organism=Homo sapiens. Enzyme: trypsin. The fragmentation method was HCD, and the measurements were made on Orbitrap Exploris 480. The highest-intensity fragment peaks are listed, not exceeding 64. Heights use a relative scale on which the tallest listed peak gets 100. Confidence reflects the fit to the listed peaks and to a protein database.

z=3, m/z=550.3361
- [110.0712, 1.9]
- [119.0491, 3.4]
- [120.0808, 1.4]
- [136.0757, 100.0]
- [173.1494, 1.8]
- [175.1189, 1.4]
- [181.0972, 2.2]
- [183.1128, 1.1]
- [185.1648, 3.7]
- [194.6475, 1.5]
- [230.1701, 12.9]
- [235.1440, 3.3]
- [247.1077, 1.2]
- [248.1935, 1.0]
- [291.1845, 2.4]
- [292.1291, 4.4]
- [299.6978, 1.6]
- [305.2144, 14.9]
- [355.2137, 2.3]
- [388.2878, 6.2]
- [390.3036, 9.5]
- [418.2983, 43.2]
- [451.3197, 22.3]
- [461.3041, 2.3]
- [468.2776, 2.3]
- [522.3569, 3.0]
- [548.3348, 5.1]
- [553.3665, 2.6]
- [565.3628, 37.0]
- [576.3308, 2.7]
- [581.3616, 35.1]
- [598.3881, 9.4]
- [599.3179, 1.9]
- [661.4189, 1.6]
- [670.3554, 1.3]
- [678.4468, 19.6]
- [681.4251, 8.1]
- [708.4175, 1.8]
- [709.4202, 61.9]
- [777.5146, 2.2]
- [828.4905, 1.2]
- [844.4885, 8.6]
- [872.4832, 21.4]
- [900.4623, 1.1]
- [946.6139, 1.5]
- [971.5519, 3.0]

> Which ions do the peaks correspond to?
136.0757 -> imm. Y, 292.1291 -> int. YQ, 305.2144 -> tag ion, 390.3036 -> a1, 418.2983 -> b1, 451.3197 -> y1, 548.3348 -> y2-17, 553.3665 -> a2, 565.3628 -> y2, 581.3616 -> b2, 661.4189 -> y3-17, 678.4468 -> y3, 681.4251 -> a3, 709.4202 -> b3, 777.5146 -> y4, 844.4885 -> a4, 872.4832 -> b4, 971.5519 -> b5

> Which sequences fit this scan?
(tmtpro)-IYQYVINK(tmtpro) 0.99